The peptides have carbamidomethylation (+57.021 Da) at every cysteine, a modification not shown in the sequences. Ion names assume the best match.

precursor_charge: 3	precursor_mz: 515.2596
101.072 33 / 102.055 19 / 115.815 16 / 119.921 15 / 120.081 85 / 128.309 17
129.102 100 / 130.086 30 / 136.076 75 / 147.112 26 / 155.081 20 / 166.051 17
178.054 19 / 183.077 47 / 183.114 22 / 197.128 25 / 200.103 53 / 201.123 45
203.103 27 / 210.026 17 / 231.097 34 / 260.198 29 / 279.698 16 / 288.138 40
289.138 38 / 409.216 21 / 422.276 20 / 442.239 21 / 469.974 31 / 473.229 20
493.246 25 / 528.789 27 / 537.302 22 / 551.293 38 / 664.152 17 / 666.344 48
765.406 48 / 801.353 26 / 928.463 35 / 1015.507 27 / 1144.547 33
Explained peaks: y1 = 147.112 | y3 = 422.276 | y4 = 537.302 | y5 = 666.344 | y6 = 765.406 | y8 = 1015.507 | y9 = 1144.547 | b2 = 200.103 | y1-H2O = 129.102 | y1-NH3 = 130.086 | b2-NH3 = 183.077 | internal VT-H2O = 183.114 | internal VT = 201.123 | internal TE-CO = 203.103 | internal TE = 231.097 | immonium Q = 101.072 | immonium E = 102.055 | immonium F = 120.081 | immonium Y = 136.076
Rank 1: AQVTESYVEDFKK [99%]
Elemental formula: C69H106N16O24 | Theoretical neutral mass: 1542.7566 Da | Error: +0.2 ppm | Explained intensity: 60% | Bonds covered: 8 of 12 | Specificity: one end was not made by the enzyme

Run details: Digested with trypsin. MS2 spectra: HCD, acquired on Q Exactive.